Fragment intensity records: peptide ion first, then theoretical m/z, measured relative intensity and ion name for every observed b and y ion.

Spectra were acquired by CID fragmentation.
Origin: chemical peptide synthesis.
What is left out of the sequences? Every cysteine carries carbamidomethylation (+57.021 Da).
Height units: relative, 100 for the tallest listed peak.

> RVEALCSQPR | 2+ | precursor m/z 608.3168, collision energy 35
256.177 : 8 (b2) / 272.172 : 16 (y2) / 385.219 : 32 (b3) / 400.230 : 8 (y3) / 456.257 : 16 (b4) /
480.732 : 4 (y8(2+)) / 487.262 : 12 (y4) / 521.261 : 8 (b9(2+)) / 530.266 : 4 (y9(2+)) / 569.341 : 32 (b5) /
647.293 : 16 (y5) / 729.371 : 20 (b6) / 760.377 : 16 (y6) / 816.403 : 16 (b7) / 831.414 : 80 (y7) /
944.462 : 100 (b8) / 960.457 : 36 (y8) / 1041.515 : 8 (b9) / 1059.525 : 56 (y9)

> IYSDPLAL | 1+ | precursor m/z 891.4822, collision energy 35
413.276 : 28 (y4) / 479.214 : 2 (b4) / 528.303 : 4 (y5) / 576.266 : 2 (b5) / 615.335 : 5 (y6) /
689.350 : 18 (b6) / 760.388 : 100 (b7) / 778.398 : 2 (y7)

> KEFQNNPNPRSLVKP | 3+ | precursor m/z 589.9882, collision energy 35
504.303 : 1 (y9(2+)) / 533.272 : 1 (b4) / 682.376 : 2 (y12(2+)) / 699.451 : 2 (y6) / 713.365 : 3 (b12(2+)) /
755.910 : 6 (y13(2+)) / 761.358 : 2 (b6) / 762.900 : 23 (b13(2+)) / 820.431 : 11 (y14(2+)) / 826.947 : 100 (b14(2+)) /
858.410 : 2 (b7)

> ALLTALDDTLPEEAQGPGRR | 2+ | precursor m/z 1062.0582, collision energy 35
470.297 : 2 (b5) / 485.294 : 1 (y4) / 542.316 : 3 (y5) / 548.778 : 7 (y10(2+)) / 583.381 : 2 (b6) /
605.320 : 2 (y11(2+)) / 655.844 : 100 (y12(2+)) / 670.374 : 2 (y6) / 698.408 : 2 (b7) / 713.358 : 83 (y13(2+)) /
741.411 : 15 (y7) / 770.871 : 4 (y14(2+)) / 813.435 : 3 (b8) / 827.413 : 2 (y15(2+)) / 862.932 : 3 (y16(2+)) /
870.454 : 10 (y8) / 913.456 : 4 (y17(2+)) / 914.483 : 5 (b9) / 969.998 : 4 (y18(2+)) / 999.497 : 1 (y9) /
1026.540 : 1 (y19(2+)) / 1027.567 : 3 (b10) / 1096.549 : 12 (y10) / 1209.633 : 4 (y11) / 1253.662 : 1 (b12) /
1310.681 : 19 (y12) / 1382.705 : 1 (b13) / 1425.708 : 6 (y13) / 1540.735 : 1 (y14) / 1948.997 : 7 (b19)

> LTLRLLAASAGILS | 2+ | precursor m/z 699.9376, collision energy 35
219.134 : 7 (y2) / 389.239 : 3 (y4) / 391.268 : 5 (b7(2+)) / 426.787 : 1 (b8(2+)) / 460.277 : 6 (y5) /
470.303 : 1 (b9(2+)) / 484.324 : 3 (b4) / 505.821 : 3 (b10(2+)) / 534.332 : 54 (b11(2+)) / 547.309 : 23 (y6) /
590.874 : 63 (b12(2+)) / 592.872 : 3 (y12(2+)) / 597.408 : 6 (b5) / 618.346 : 12 (y7) / 643.396 : 6 (y13(2+)) /
647.416 : 100 (b13(2+)) / 689.383 : 6 (y8) / 710.492 : 22 (b6) / 781.529 : 23 (b7) / 802.467 : 2 (y9) /
852.567 : 46 (b8) / 915.551 : 1 (y10) / 939.599 : 17 (b9) / 1010.636 : 20 (b10) / 1067.657 : 33 (b11) /
1071.652 : 2 (y11) / 1180.741 : 43 (b12)

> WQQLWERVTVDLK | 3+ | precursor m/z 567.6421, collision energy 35
260.197 : 30 (y2) / 315.145 : 8 (b2) / 375.224 : 1 (y3) / 415.758 : 3 (y7(2+)) / 443.204 : 2 (b3) /
474.292 : 2 (y4) / 480.280 : 8 (y8(2+)) / 556.288 : 100 (b4) / 573.319 : 2 (y9(2+)) / 575.340 : 4 (y5) /
614.317 : 5 (b9(2+)) / 629.861 : 10 (y10(2+)) / 663.851 : 1 (b10(2+)) / 674.408 : 3 (y6) / 693.891 : 69 (y11(2+)) /
721.365 : 60 (b11(2+)) / 742.367 : 2 (b5) / 757.920 : 16 (y12(2+)) / 777.907 : 9 (b12(2+)) / 871.410 : 1 (b6)

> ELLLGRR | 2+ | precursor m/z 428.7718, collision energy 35
175.119 : 22 (y1) / 243.134 : 19 (b2) / 251.166 : 8 (y4(2+)) / 307.708 : 23 (y5(2+)) / 331.220 : 2 (y2) /
341.716 : 2 (b6(2+)) / 356.218 : 11 (b3) / 364.250 : 100 (y6(2+)) / 388.242 : 24 (y3) / 469.302 : 1 (b4) /
501.326 : 23 (y4) / 614.410 : 12 (y5) / 682.425 : 30 (b6) / 727.494 : 2 (y6)

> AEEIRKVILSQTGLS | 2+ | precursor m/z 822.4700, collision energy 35
330.130 : 5 (b3) / 377.203 : 7 (y4) / 443.214 : 3 (b4) / 470.285 : 8 (b8(2+)) / 505.262 : 7 (y5) /
523.316 : 1 (y10(2+)) / 526.827 : 2 (b9(2+)) / 570.343 : 3 (b10(2+)) / 592.294 : 15 (y6) / 599.315 : 15 (b5) /
601.367 : 4 (y11(2+)) / 634.372 : 10 (b11(2+)) / 657.909 : 20 (y12(2+)) / 684.896 : 8 (b12(2+)) / 705.378 : 19 (y7) /
713.407 : 31 (b13(2+)) / 722.430 : 31 (y13(2+)) / 727.410 : 22 (b6) / 769.949 : 59 (b14(2+)) / 786.951 : 7 (y14(2+)) /
826.478 : 10 (b7) / 917.530 : 2 (y9) / 939.562 : 75 (b8) / 1045.625 : 6 (y10) / 1052.646 : 100 (b9) /
1139.678 : 18 (b10) / 1201.726 : 4 (y11) / 1267.737 : 14 (b11) / 1314.810 : 1 (y12) / 1425.806 : 2 (b13) /
1443.853 : 1 (y13)

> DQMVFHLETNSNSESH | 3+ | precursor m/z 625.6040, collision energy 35
243.109 : 2 (y2) / 244.093 : 13 (b2) / 372.151 : 1 (y3) / 375.133 : 7 (b3) / 379.668 : 2 (b6(2+)) /
387.654 : 2 (y7(2+)) / 438.178 : 4 (y8(2+)) / 459.183 : 5 (y4) / 474.202 : 6 (b4) / 500.731 : 5 (b8(2+)) /
502.699 : 1 (y9(2+)) / 551.255 : 6 (b9(2+)) / 559.241 : 3 (y10(2+)) / 573.226 : 13 (y5) / 608.277 : 33 (b10(2+)) /
651.793 : 3 (b11(2+)) / 660.258 : 8 (y6) / 701.305 : 18 (y12(2+)) / 708.814 : 5 (b12(2+)) / 750.839 : 17 (y13(2+)) /
758.329 : 4 (b6) / 774.301 : 7 (y7) / 816.852 : 100 (b14(2+)) / 860.368 : 5 (b15(2+)) / 871.413 : 2 (b7) /
875.349 : 6 (y8) / 1000.456 : 4 (b8) / 1004.392 : 1 (y9) / 1101.503 : 1 (b9)

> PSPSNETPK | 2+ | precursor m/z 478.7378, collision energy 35
185.092 : 28 (b2) / 244.166 : 4 (y2) / 345.213 : 5 (y3) / 386.695 : 83 (y7(2+)) / 430.211 : 13 (y8(2+)) /
588.299 : 3 (y5) / 612.262 : 3 (b6) / 675.331 : 6 (y6) / 713.310 : 2 (b7) / 772.384 : 100 (y7) /
859.416 : 10 (y8)

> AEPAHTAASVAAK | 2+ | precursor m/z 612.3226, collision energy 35
428.238 : 9 (y9(2+)) / 503.751 : 19 (b11(2+)) / 506.236 : 2 (b5) / 512.283 : 100 (y11(2+)) / 546.325 : 2 (y6) /
617.362 : 1 (y7) / 718.409 : 8 (y8) / 855.468 : 6 (y9) / 926.505 : 1 (y10) / 1006.495 : 1 (b11) /
1023.558 : 6 (y11) / 1077.532 : 2 (b12)

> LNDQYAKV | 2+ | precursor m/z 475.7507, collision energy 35
228.134 : 39 (b2) / 246.181 : 51 (y2) / 317.218 : 27 (y3) / 343.161 : 20 (b3) / 362.187 : 8 (y6(2+)) /
417.211 : 51 (b7(2+)) / 419.209 : 8 (y7(2+)) / 480.282 : 5 (y4) / 608.340 : 17 (y5) / 634.283 : 12 (b5) /
705.320 : 61 (b6) / 723.367 : 100 (y6) / 833.415 : 37 (b7) / 837.410 : 29 (y7)